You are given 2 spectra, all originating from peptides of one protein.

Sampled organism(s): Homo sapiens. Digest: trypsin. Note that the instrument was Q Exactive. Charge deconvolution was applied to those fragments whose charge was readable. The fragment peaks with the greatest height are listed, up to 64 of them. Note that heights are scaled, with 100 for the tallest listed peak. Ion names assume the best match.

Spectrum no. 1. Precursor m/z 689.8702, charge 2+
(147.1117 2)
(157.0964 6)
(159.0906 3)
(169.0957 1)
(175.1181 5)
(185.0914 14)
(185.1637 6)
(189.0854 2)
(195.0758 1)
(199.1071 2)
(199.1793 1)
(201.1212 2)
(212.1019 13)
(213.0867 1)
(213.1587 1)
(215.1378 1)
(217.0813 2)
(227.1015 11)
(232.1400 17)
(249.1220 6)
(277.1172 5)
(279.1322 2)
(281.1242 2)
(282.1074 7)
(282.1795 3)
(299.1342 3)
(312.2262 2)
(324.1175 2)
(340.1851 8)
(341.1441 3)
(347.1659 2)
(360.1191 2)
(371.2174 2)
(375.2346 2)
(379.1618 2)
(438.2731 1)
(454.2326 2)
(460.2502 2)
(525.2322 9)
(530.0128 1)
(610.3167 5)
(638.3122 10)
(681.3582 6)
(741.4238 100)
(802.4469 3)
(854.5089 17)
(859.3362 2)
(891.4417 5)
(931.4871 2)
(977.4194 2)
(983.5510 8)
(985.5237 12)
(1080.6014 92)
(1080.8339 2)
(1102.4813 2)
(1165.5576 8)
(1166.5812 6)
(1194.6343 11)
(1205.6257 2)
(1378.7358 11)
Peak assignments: y7 (741.42) | y10 (1080.60) | y2 (232.14) | y8 (854.51) | b2 (185.09) | PN internal (212.10) | PE internal (227.10) | precursor (1378.74) | y11 (1194.63) | b6 (638.31) | b5 (525.23) | y9 (983.55) | PEI internal (340.19) | b3-NH3 (282.11) | a2 (157.10) | precursor-NH3(2+) (681.36) | y1 (175.12) | a6 (610.32) | b3 (299.13) | NPE internal (341.14) | IPA internal (282.18) | b4-NH3 (379.16) | y4 (460.25) | PE-CO internal (199.11) | y7(2+) (371.22) | y3 (347.17) | b3-H2O (281.12) | PA internal (169.10)
Putative peptide: SPNPEIPALLDGR
P(correct): 0.99

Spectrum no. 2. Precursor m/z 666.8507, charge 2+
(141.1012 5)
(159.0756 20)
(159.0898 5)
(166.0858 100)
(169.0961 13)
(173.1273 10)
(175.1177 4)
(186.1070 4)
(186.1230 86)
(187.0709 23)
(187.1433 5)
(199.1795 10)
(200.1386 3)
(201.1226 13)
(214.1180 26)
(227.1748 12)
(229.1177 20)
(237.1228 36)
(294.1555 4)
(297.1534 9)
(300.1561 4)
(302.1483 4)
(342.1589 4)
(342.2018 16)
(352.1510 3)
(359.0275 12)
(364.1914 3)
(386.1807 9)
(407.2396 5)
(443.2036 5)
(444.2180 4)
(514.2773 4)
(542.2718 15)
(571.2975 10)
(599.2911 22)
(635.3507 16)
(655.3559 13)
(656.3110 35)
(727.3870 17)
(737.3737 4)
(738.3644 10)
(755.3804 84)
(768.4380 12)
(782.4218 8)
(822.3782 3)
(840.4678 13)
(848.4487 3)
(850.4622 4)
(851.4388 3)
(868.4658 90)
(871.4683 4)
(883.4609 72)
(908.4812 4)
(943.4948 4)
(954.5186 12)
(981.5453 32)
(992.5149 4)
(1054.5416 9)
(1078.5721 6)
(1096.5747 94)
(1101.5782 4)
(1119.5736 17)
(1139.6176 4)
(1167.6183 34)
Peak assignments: y1 (166.09) | b10 (1096.57) | b8 (868.47) | a2 (186.12) | b7 (755.38) | y2 (237.12) | b6 (656.31) | b11 (1167.62) | b9 (981.55) | b2 (214.12) | DA internal (187.07) | b5 (599.29) | DA-CO internal (159.08) | LD internal (229.12) | y10 (1119.57) | a7 (727.39) | LLD internal (342.20) | VT internal (201.12) | a8 (840.47) | LL internal (227.17) | a5 (571.30) | VT-CO internal (173.13) | LL-CO internal (199.18) | b3-H2O (297.15) | TFH internal (386.18) | b10-H2O (1078.57) | HGVL internal (407.24) | TFHG internal (443.20) | LDA internal (300.16) | b8-H2O (850.46) | b7-H2O (737.37) | y10-H2O (1101.58) | y8 (871.47) | b4-H2O (444.22) | HGV internal (294.16) | a11 (1139.62) | y3 (352.15) | b8-NH3 (851.44)
Putative peptide: NVTFHGVLLDAF
P(correct): 0.99

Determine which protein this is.
Fatty acid synthase (FASN, P49327).